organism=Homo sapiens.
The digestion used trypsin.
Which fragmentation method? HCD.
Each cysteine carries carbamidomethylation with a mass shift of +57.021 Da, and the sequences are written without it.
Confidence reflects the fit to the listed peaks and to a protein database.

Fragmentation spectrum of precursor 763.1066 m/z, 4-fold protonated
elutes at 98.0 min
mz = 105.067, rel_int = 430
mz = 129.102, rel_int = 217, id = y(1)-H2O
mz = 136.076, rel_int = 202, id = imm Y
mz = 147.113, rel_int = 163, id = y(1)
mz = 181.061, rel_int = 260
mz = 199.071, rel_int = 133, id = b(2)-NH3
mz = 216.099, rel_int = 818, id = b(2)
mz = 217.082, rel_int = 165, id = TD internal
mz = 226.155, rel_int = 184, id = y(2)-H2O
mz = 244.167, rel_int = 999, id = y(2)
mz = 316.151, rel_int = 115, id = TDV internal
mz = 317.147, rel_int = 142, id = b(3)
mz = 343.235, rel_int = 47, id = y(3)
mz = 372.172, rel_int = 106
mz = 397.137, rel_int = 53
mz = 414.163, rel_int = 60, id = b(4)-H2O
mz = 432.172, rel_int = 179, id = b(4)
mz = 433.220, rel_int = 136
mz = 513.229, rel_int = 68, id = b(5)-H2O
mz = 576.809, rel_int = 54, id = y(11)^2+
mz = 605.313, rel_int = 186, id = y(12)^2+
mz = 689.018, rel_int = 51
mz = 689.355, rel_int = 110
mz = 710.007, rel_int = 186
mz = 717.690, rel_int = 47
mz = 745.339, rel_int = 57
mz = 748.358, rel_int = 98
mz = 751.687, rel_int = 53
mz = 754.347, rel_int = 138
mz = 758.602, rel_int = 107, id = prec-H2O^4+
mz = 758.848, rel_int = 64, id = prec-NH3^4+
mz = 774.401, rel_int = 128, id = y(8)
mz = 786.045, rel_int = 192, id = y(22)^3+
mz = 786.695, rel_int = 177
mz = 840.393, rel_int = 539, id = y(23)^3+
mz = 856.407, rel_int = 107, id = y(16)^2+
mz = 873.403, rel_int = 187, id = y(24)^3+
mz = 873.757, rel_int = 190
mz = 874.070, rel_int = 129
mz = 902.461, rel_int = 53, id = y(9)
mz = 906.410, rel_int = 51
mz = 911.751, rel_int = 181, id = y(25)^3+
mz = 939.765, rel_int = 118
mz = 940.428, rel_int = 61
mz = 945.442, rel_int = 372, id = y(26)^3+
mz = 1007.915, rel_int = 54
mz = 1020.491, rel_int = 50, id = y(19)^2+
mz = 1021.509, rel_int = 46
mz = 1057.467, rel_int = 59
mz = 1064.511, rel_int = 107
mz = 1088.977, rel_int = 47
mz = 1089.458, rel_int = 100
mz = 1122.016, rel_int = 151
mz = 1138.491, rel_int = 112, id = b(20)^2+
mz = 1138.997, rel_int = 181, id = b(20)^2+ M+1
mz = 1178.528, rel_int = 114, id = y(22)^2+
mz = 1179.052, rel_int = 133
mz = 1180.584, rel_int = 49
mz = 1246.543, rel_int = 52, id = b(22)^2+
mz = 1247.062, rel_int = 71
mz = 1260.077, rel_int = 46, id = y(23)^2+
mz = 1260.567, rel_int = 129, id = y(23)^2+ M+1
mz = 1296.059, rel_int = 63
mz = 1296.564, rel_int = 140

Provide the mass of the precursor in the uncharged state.
Neutral mass = 4 × (m/z − 1.00728) = 3048.397 Da.

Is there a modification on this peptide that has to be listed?
Affirmative: deamidation on N16.

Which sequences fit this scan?
SQTDVYNDSTNLACRN(+0.98)GHLQSESGAVPK, probable

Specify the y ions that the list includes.
y1, y2, y3, y8, y9, y11, y12, y16, y19, y22, y23, y24, y25 and y26.

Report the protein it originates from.
Spastin (SPAST, Q9UBP0), residues 207 to 234.

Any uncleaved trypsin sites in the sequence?
Yes; the enzyme missed 1, after R15.